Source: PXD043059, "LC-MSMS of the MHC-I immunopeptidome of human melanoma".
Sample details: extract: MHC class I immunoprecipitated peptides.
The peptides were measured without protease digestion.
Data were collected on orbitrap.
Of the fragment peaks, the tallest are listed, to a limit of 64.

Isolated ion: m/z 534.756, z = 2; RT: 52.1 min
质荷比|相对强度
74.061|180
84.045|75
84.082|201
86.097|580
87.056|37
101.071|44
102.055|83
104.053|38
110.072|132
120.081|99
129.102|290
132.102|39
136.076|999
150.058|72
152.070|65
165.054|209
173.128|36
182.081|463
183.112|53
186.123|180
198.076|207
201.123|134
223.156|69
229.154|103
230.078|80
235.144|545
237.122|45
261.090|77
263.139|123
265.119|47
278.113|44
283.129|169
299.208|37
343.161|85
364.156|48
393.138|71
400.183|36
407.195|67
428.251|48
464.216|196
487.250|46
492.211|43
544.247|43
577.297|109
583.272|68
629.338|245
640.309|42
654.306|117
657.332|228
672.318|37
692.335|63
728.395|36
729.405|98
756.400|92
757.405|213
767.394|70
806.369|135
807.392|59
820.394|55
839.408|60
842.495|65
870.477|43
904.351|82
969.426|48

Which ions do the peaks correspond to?
Imm-E-H2O = 84.045, Imm-K-NH3 = 84.082, Imm-L/I = 86.097, Imm-N = 87.056, Imm-E = 102.055, Imm-M = 104.053, Imm-Y = 136.076, y1+ = 150.058, a2+ = 235.144, y2-H2O+ = 261.090, b2+ = 263.139, IGK internal = 299.208, NDI internal = 343.161, YND internal = 393.138, NDIG internal = 400.183, y3+ = 407.195, IGKE internal = 428.251, y4+ = 464.216, b4+ = 492.211, y5+ = 577.297, y7+ = 806.369, y8+ = 969.426

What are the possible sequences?
VYNDIGKEM
Match confidence: very high
Could also be: none close